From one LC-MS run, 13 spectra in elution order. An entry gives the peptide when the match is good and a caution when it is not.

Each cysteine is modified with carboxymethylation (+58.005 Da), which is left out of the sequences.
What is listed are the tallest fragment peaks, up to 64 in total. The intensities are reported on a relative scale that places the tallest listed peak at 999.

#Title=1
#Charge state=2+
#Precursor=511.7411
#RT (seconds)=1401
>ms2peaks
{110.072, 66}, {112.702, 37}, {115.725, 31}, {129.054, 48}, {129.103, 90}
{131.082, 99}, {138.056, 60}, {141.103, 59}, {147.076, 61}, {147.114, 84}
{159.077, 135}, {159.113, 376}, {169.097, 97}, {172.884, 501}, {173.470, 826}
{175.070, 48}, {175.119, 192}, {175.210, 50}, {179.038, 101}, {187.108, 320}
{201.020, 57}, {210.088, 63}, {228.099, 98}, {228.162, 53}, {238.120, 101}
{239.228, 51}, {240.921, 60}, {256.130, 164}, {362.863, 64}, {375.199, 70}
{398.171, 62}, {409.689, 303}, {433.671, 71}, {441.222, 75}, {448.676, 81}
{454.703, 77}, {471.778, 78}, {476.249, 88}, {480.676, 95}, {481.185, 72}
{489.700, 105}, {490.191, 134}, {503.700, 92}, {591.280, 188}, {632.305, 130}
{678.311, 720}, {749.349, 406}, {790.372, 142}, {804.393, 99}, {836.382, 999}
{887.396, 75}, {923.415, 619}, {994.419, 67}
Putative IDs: {"VSSASS[+27.9949]TAER": "high, 85%"}
Peak identities: 131.082 = int(SA-CO), 159.077 = int(SA), 159.113 = a2, 169.097 = b2-H2O, 175.119 = y1, 187.108 = b2, 256.130 = b3-H2O, 375.199 = y3, 409.689 = y8-H2O++, 476.249 = y4, 591.280 = y5, 678.311 = y6, 749.349 = y7, 836.382 = y8, 923.415 = y9

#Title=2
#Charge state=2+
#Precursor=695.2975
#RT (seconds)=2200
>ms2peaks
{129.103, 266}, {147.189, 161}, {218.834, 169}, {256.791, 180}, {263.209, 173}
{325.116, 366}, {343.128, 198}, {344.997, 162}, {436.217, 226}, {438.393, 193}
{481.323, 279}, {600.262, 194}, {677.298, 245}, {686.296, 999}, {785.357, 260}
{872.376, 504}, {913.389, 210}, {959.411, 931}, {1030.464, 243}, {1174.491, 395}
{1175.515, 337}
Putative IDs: {"QSSGASSS[+27.9949]SFSSSR": "very low, 15%", "QSSGASSSS[+27.9949]FSSSR": "very low, 15%"}
Positional isomers that this scan does not fully resolve.
Peak identities for the leading candidate: 343.128 = b4-NH3, 436.217 = y4, 686.296 = parent-H2O++, 785.357 = y7, 872.376 = y8, 959.411 = y9, 1174.491 = y12

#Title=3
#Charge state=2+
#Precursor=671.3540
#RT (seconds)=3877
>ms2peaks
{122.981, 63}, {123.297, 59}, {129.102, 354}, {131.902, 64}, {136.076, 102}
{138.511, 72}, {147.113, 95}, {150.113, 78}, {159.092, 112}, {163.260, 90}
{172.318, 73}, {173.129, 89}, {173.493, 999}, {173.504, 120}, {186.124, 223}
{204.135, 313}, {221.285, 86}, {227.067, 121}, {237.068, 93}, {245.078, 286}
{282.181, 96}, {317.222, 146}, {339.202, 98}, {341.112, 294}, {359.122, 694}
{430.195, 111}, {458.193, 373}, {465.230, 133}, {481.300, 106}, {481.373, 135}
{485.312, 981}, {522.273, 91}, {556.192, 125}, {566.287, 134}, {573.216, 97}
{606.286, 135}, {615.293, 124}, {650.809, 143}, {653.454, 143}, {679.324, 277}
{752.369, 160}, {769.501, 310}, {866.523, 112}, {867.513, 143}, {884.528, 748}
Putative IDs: {"[+27.9949]-SENVDVGKPALGK": "high, 85%"}
Peak identities: 129.102 = y1-H2O, 147.113 = y1, 186.124 = y2-H2O, 204.135 = y2, 227.067 = b2-H2O, 245.078 = b2, 282.181 = int(PAL), 317.222 = y3, 339.202 = int(PALG), 341.112 = b3-H2O, 359.122 = b3, 430.195 = a4, 458.193 = b4, 485.312 = y5, 556.192 = b5-NH3, 573.216 = b5, 769.501 = y8, 866.523 = y9-H2O, 867.513 = y9-NH3, 884.528 = y9

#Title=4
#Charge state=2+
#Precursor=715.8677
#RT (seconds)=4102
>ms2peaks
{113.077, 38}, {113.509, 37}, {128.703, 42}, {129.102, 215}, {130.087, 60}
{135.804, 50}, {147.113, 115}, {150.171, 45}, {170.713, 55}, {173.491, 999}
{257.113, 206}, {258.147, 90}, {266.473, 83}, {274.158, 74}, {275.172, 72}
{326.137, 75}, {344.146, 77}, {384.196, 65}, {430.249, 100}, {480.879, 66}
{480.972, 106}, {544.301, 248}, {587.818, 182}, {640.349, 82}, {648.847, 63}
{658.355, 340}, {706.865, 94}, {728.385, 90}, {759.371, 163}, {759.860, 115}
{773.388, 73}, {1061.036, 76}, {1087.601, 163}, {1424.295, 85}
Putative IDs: {"[+27.9949]-IDSPGFKPASQQK": "very low, 35%"}
Peak identities: 129.102 = y1-H2O, 130.087 = y1-NH3, 147.113 = y1, 257.113 = b2, 258.147 = y2-NH3, 275.172 = y2, 326.137 = b3-H2O, 344.146 = b3, 430.249 = int(PGFK), 544.301 = y10++, 587.818 = y11++, 640.349 = y6-H2O, 658.355 = y6, 706.865 = parent-H2O++, 773.388 = b7, 1087.601 = y10

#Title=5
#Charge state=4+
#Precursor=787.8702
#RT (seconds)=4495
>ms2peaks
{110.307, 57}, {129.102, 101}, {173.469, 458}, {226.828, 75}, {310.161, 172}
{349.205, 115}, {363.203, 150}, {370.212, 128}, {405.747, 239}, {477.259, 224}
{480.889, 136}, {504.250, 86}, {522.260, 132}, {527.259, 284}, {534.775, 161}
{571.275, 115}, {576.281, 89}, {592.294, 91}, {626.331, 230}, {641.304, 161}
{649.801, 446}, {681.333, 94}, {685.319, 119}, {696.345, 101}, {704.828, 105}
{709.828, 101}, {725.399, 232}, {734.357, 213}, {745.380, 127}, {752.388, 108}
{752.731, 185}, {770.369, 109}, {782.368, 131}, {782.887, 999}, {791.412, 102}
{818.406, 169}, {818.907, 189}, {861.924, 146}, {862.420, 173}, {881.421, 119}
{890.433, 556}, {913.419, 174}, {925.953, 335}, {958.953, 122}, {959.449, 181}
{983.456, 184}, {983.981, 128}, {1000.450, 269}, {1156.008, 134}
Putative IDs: {"RKPEDVLDDDDAGSAPLK[+226.0776]SSGQHQNDK": "high, 90%"}
Peak identities: 129.102 = y1-H2O, 363.203 = b6++, 477.259 = b8++, 504.250 = y4, 522.260 = y12+++, 534.775 = b9++, 592.294 = b10++, 626.331 = b5, 641.304 = y5, 649.801 = b11++, 685.319 = b12++, 704.828 = b13-H2O++, 725.399 = b6, 734.357 = y11++, 782.887 = y12++, 818.406 = y13++, 818.907 = y13++ isotope, 861.924 = y14++, 862.420 = y14++ isotope, 881.421 = y15-H2O++, 890.433 = y15++, 913.419 = y8, 925.953 = y16++, 983.456 = y17++, 1000.450 = y9, 1156.008 = y20++

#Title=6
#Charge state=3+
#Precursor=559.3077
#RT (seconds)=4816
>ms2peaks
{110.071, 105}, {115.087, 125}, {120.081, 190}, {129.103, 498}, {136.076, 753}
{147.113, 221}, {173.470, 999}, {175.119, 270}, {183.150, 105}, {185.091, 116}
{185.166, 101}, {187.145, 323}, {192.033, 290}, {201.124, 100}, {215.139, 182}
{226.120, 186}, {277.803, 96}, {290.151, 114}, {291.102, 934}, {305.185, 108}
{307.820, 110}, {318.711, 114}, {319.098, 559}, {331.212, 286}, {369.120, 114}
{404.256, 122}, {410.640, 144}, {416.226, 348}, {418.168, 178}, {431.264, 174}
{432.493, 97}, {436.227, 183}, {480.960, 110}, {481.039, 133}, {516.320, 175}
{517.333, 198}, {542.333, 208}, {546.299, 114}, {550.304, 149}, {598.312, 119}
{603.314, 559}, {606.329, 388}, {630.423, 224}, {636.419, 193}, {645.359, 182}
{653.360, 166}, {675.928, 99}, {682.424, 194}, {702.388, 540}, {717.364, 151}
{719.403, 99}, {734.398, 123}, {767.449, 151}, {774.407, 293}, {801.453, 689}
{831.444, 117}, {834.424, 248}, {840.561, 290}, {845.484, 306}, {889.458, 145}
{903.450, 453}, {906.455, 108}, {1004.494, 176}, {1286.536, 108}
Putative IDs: {"KLT[+27.9949]PITYPQGLAM[+15.9949]AK": "low, 40%", "[+27.9949]-KLTPITYPQGLAM[+15.9949]AK": "very low, 20%", "KLTPIT[+27.9949]YPQGLAM[+15.9949]AK": "very low, 15%", "K[+27.9949]LTPITYPQGLAM[+15.9949]AK": "very low, 15%"}
Positional isomers that this scan does not fully resolve.
Peak identities for the leading candidate: 129.103 = y1-H2O, 136.076 = imm. Y, 147.113 = y1, 201.124 = y2-NH3, 416.226 = y8++, 436.227 = y4, 542.333 = y6-CH4SO, 606.329 = y6, 653.360 = y12++, 682.424 = b6, 717.364 = y7-NH3, 734.398 = y7, 767.449 = y8-CH4SO, 774.407 = y14++, 831.444 = y8, 845.484 = b7

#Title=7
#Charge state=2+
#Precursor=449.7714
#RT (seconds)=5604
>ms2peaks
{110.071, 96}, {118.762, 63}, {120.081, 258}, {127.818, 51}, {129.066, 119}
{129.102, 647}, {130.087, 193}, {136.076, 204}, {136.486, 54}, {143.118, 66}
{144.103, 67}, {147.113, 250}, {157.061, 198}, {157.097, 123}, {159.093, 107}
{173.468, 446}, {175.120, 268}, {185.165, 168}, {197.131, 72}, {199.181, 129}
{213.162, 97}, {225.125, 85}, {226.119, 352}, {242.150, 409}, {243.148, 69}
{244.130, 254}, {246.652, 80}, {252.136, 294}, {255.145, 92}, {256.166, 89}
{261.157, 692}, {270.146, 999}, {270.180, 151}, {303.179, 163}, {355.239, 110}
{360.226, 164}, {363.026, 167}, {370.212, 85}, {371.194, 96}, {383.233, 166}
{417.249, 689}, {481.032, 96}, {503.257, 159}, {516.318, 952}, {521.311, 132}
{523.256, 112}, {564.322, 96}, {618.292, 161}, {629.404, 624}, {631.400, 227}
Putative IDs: {"[+27.9949]-QLIVGVNK": "high, 90%"}
Peak identities: 129.066 = a1, 129.102 = y1-H2O, 130.087 = y1-NH3, 147.113 = y1, 157.061 = b1, 157.097 = int(VG), 185.165 = int(IV-CO), 213.162 = int(IV), 242.150 = a2, 243.148 = y2-H2O, 244.130 = y2-NH3, 252.136 = b2-H2O, 256.166 = int(VGV), 261.157 = y2, 270.146 = b2, 270.180 = int(IVG), 355.239 = a3, 360.226 = y3, 370.212 = int(VGVN), 383.233 = b3, 417.249 = y4, 516.318 = y5, 521.311 = b5-H2O, 629.404 = y6

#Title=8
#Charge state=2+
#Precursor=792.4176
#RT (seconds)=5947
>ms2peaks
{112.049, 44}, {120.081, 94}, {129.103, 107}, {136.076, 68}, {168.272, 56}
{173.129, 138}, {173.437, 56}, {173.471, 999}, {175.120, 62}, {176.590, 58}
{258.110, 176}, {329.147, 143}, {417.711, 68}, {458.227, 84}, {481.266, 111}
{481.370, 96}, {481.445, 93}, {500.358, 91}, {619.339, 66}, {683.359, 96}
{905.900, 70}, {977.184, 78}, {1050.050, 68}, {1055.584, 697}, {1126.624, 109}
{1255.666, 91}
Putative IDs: {"SIQEAPVS[+27.9949]EDLVIR": "very low, 35%"}
Peak identities: 173.129 = a2, 175.120 = y1, 329.147 = int(QEA), 458.227 = b4, 500.358 = y4, 619.339 = y11-H2O++, 683.359 = y12-H2O++, 1055.584 = y9, 1126.624 = y10, 1255.666 = y11

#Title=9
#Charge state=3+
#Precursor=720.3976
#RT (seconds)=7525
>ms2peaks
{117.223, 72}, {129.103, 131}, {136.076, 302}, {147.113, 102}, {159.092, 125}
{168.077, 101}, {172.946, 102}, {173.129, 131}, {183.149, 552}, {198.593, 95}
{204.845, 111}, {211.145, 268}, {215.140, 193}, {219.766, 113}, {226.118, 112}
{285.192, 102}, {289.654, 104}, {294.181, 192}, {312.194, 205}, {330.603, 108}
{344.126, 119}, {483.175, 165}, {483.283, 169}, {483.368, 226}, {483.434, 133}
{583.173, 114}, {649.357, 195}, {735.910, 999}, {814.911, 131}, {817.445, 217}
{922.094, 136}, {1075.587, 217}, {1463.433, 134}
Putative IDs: none found

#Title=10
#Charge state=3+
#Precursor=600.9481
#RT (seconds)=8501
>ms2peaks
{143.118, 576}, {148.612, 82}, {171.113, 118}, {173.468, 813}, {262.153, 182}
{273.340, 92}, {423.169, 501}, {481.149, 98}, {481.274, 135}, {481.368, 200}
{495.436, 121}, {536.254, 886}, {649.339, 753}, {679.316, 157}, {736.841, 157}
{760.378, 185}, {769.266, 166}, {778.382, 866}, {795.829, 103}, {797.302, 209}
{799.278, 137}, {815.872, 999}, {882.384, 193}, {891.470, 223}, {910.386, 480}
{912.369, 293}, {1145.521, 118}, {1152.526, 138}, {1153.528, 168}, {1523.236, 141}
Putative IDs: {"GLGTDEDSLIEIICSR with a sodium ion in place of a proton (+21.982 Da) (unlocalised)": "high, 90%"}
Peak identities: 143.118 = a2, 171.113 = b2, 262.153 = y2, 423.169 = y3, 536.254 = y4, 649.339 = y5, 679.316 = y11++, 736.841 = y12++, 760.378 = y6-H2O, 778.382 = y6, 797.302 = b8, 815.872 = y14++, 882.384 = a9, 891.470 = y7, 910.386 = b9, 1152.526 = b11, 1153.528 = b11 isotope

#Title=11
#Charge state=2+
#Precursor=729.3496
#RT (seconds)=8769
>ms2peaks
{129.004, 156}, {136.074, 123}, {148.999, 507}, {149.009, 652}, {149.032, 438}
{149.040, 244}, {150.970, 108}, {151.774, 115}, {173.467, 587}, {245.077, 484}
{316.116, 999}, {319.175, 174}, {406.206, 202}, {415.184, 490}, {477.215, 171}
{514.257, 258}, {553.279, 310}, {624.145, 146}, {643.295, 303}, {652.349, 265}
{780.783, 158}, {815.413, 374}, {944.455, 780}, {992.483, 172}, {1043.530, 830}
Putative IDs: {"[+27.9949]-SEAVVEYVFSGSR": "moderate, 80%", "S[+27.9949]EAVVEYVFSGSR": "very low, 10%"}
Positional isomers that this scan does not fully resolve.
Peak identities for the leading candidate: 136.074 = imm. Y, 245.077 = b2, 316.116 = b3, 319.175 = y3, 406.206 = y4, 415.184 = b4, 514.257 = b5, 553.279 = y5, 643.295 = b6, 652.349 = y6, 815.413 = y7, 944.455 = y8, 1043.530 = y9

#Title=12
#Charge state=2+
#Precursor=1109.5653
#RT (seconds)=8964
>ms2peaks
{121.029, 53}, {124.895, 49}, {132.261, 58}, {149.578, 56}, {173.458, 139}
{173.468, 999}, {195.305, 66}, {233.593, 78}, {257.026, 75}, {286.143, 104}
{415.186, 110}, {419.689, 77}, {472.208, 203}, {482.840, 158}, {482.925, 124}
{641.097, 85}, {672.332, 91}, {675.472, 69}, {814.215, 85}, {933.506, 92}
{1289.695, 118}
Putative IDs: {"[+27.9949]-SVAEGLSGSLVQEPFQLATEK": "very low, 35%"}
Peak identities: 286.143 = b3, 415.186 = b4, 472.208 = b5, 672.332 = b7, 933.506 = y8, 1289.695 = y11

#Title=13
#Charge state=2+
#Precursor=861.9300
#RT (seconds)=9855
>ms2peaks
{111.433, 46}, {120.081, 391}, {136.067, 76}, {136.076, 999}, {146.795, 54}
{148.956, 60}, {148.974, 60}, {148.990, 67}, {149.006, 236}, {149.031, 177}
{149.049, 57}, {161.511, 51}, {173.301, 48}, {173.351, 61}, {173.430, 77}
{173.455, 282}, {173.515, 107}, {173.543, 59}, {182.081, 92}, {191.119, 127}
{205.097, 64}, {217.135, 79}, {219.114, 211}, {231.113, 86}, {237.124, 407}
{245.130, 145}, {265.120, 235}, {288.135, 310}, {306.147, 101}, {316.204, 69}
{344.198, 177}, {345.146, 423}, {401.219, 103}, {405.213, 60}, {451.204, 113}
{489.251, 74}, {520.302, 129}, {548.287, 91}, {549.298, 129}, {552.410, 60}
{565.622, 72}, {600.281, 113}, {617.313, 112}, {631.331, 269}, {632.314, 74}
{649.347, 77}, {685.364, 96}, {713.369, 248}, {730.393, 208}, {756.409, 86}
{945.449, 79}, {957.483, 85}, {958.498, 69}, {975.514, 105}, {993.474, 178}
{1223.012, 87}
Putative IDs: {"AFVGNQLPFVGFTYY": "high, 90%"}
Peak identities: 120.081 = imm. F, 136.076 = imm. Y, 182.081 = y1, 191.119 = a2, 219.114 = b2, 288.135 = int(GFT-H2O), 306.147 = int(GFT), 344.198 = int(PFV), 345.146 = y2, 401.219 = int(PFVG), 405.213 = int(VGFT), 489.251 = b5, 548.287 = int(PFVGF), 600.281 = b6-NH3, 617.313 = b6, 713.369 = b7-NH3, 730.393 = b7, 957.483 = b9-NH3, 993.474 = y8

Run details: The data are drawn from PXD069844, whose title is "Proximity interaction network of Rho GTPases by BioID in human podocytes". The biological material was derived from Homo sapiens. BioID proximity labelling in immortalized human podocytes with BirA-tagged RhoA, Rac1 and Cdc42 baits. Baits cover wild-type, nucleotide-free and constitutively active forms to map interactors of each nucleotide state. Sample details: material: immortalized podocytes, streptavidin pulldown; treatment: BioID bait Rac1; genotype: wild type. Peptides were generated by digestion with trypsin. Acquisition was done on Orbitrap Fusion.